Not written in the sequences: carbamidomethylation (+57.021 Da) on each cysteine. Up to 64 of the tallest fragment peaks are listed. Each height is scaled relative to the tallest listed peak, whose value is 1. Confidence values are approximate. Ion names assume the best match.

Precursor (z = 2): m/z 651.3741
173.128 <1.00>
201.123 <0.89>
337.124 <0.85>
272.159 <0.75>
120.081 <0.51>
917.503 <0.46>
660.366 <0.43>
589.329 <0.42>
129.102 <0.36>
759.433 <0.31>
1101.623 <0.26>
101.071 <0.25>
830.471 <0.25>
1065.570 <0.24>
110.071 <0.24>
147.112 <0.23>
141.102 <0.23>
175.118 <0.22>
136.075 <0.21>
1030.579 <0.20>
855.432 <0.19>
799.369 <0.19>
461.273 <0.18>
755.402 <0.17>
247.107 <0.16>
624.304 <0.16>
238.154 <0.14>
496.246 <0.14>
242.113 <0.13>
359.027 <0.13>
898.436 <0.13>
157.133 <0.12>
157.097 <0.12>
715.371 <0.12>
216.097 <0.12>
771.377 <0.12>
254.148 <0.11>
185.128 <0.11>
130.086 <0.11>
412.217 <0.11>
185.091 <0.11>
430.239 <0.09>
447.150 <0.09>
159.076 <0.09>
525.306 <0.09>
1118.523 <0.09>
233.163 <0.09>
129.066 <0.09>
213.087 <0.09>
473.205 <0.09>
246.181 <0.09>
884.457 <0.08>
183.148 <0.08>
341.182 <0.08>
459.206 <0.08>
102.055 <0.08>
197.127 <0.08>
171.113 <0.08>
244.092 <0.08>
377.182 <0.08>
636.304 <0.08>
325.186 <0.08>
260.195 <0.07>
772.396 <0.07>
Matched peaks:
ion	m/z
y1	147.112
y2	246.181
y4	461.273
y6	589.329
y7	660.366
y8	759.433
y9	830.471
y10	917.503
y11	1030.579
y12	1101.623
b2	201.123
b3	272.159
y1-H2O	129.102
y1-NH3	130.086
b3-H2O	254.148
b6-H2O	525.306
a2	173.128
int. AG	129.066
int. AL-CO	157.133
int. SA	159.076
int. VA	171.113
int. AL	185.128
int. SQ	216.097
immonium Q	101.071
Ranking: {"TVALSAVAGASQVK": 0.99}
Molecular formula: C56H100N16O19 | Calculated monoisotopic mass: 1300.7351 Da | Explained intensity: 53% | Protein: GATOR2 complex protein WDR59 (WDR59, Q6PJI9) | Position in protein: 142-155 | Measured neutral mass: 1300.734 Da | Residues the ladder does not order: T1-V2, G9-A10, S11-Q12

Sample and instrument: Sample: Homo sapiens. Sample details: run type: fraction series; strain: MHCC97H; material: cells; health: hepatocellular carcinoma; method: Q Exactive, data-dependent LC-MS/MS. The fragments were produced by HCD.